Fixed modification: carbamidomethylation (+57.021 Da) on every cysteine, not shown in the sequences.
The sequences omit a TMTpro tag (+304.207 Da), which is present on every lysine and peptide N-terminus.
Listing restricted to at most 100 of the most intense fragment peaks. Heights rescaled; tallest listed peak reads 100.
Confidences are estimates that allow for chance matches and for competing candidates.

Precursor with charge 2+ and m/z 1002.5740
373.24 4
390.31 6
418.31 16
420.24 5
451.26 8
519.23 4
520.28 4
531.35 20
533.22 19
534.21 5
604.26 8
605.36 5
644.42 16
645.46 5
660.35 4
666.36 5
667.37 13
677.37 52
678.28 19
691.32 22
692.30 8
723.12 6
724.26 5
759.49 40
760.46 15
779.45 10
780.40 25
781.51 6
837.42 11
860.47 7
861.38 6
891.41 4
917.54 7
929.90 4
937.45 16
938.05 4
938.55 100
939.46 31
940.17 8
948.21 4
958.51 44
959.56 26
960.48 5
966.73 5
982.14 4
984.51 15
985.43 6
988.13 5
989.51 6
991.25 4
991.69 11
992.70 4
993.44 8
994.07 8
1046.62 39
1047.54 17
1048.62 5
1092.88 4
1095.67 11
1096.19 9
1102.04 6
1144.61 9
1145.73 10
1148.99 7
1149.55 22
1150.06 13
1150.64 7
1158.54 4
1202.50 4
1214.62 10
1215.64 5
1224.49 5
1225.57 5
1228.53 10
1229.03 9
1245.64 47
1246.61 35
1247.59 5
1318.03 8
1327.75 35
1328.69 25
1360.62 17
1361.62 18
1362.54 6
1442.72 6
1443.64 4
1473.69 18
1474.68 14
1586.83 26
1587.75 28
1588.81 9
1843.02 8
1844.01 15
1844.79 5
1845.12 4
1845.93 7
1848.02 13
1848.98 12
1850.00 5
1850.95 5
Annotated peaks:
* 451.26 = y3 +YIR
* 677.37 = y5 +PE
* 958.51 = y8 +PAI
* 1144.61 = y10 +GE
* 1245.64 = y11 +T
* 1360.62 = y12 +D
* 1473.69 = y13 +I
* 1586.83 = y14 +L
* 418.31 = b1 +I
* 531.35 = b2 +L
* 644.42 = b3 +I
* 759.49 = b4 +D
* 860.47 = b5 +T
* 917.54 = b6 +G
* 1046.62 = b7 +E
* 1214.62 = b9 +PA
* 1327.75 = b10 +I
* 660.35 = y5-NH3
* 1228.53 = y11-NH3
* 390.31 = a1
* 645.46 = b3 iso1
* 678.28 = y5 iso1
* 760.46 = b4 iso1
* 959.56 = y8 iso1
* 1047.54 = b7 iso1
* 1215.64 = b9 iso1
* 1246.61 = y11 iso1
* 1328.69 = b10 iso1
* 1361.62 = y12 iso1
* 1474.68 = y13 iso1
* 1587.75 = y14 iso1
Proposed peptides:
1. ILIDTGEPAIPEYIR	99%
Modifications: only the fixed ones
Monoisotopic mass: 2003.1264 Da
Mass error: +3.5 ppm
Intensity explained: 49%
Bonds covered: 10 of 14
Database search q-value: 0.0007
Order not fixed by the main ion series: P8-A9, P11-E12, Y13-R15

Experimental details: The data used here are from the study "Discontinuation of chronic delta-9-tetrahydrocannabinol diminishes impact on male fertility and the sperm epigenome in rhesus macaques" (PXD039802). The sample was sourced from Macaca mulatta. Recorded for this sample: run type: fraction series; material: seminal fluid; mixed conditions: pre-THC, moderate THC, heavy THC and post-discontinuation samples plus pooled reference. The peptides result from digestion with trypsin. Data were collected on Orbitrap Fusion. Fragments were measured at unit resolution, so match them within 0.5 m/z.